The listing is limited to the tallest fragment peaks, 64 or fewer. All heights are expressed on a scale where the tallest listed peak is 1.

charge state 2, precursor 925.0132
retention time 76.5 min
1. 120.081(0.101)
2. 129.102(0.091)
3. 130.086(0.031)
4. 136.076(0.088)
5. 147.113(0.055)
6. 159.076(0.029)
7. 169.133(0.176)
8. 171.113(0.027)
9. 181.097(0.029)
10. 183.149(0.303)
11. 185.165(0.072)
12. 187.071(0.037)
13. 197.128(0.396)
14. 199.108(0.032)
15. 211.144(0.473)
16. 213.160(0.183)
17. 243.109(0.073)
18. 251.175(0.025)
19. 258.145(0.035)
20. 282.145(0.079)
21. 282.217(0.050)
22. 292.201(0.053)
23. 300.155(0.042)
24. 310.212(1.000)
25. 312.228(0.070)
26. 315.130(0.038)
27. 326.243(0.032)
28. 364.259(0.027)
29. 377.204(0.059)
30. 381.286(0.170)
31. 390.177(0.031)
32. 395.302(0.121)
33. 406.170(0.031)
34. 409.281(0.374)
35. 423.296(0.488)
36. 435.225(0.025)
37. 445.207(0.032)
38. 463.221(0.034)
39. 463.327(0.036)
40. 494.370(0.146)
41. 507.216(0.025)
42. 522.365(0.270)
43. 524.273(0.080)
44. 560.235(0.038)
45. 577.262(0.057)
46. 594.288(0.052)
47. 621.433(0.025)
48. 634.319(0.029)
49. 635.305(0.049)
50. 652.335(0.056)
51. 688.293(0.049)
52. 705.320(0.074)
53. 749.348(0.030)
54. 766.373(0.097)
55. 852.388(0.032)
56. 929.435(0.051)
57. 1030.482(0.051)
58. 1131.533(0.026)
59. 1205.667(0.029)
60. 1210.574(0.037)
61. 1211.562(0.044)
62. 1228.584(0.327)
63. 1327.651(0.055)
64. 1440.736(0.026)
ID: VPIVLVPTTYNQFTEK
ID confidence: 99%
Modified residues: none; Error: +4.6 ppm; Matched intensity: 92%; Bond coverage: 13 of 15; Taxon: Treponema denticola; Precursor neutral mass: 1848.012 Da; Order not fixed by the main ion series: V1-P2, T14-E15
Ion assignments: 120.081 (immonium F), 129.102 (y1-H2O), 130.086 (y1-NH3), 136.076 (immonium Y), 147.113 (y1), 169.133 (a2), 171.113 (PT-CO internal), 181.097 (PT-H2O internal), 183.149 (PI-CO internal), 185.165 (IV-CO internal), 197.128 (b2), 199.108 (PT internal), 211.144 (PI internal), 213.160 (IV internal), 243.109 (NQ internal), 258.145 (y2-H2O), 282.145 (PTT-H2O internal), 282.217 (a3), 292.201 (b3-H2O), 300.155 (PTT internal), 310.212 (b3), 312.228 (VLV internal), 326.243 (IVL internal), 377.204 (y3), 381.286 (a4), 390.177 (NQF internal), 406.170 (YNQ internal), 409.281 (b4), 423.296 (PIVL internal), 463.221 (PTTY internal), 494.370 (a5), 507.216 (TYNQ internal), 522.365 (b5), 524.273 (y4), 577.262 (PTTYN internal), 621.433 (b6), 634.319 (y5-H2O), 635.305 (y5-NH3), 652.335 (y5), 705.320 (PTTYNQ internal), 749.348 (y6-NH3), 766.373 (y6), 929.435 (y7), 1030.482 (y8), 1131.533 (y9), 1210.574 (y10-H2O), 1211.562 (y10-NH3), 1228.584 (y10), 1327.651 (y11), 1440.736 (y12)

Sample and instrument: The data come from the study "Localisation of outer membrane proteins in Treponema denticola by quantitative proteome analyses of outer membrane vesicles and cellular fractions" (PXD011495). Material from Treponema denticola ATCC 35405 was analysed. Sample conditions: strain: ATCC 35405. Cleaved with trypsin. Instrument: Q Exactive.